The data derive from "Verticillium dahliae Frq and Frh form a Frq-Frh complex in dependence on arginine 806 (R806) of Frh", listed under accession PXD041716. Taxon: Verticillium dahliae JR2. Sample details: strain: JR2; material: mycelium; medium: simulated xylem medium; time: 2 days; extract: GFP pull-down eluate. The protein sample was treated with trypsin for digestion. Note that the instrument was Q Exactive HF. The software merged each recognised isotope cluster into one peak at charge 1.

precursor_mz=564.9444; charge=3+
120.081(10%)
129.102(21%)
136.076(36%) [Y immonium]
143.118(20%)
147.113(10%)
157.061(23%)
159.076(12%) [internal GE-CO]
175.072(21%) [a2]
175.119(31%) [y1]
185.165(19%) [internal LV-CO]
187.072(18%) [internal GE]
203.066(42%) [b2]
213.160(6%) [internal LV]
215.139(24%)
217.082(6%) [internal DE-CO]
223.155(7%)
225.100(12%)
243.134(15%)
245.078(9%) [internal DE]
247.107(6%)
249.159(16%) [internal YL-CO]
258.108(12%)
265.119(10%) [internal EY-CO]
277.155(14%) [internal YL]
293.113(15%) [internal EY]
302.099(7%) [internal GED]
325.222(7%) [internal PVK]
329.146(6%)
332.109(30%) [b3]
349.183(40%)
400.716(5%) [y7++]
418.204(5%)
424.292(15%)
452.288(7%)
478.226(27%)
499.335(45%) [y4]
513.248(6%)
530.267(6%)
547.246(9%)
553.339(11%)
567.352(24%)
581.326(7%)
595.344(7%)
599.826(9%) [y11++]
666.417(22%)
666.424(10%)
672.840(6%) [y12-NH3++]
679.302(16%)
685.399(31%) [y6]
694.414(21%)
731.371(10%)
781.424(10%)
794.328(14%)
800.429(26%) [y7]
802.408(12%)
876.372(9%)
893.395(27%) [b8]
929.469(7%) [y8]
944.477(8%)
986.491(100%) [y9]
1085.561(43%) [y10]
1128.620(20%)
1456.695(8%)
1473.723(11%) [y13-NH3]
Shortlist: {"SDEYLVGEDGEPVKR": "90%"}
Modified residues: none
Formula: C72H113N19O28
Theoretical neutral mass: 1691.8002 Da
Precursor mass error: +6.6 ppm
Matched intensity: 55%
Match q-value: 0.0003
Order not fixed by the main ion series: S1-D2, G10-E11, P12-K14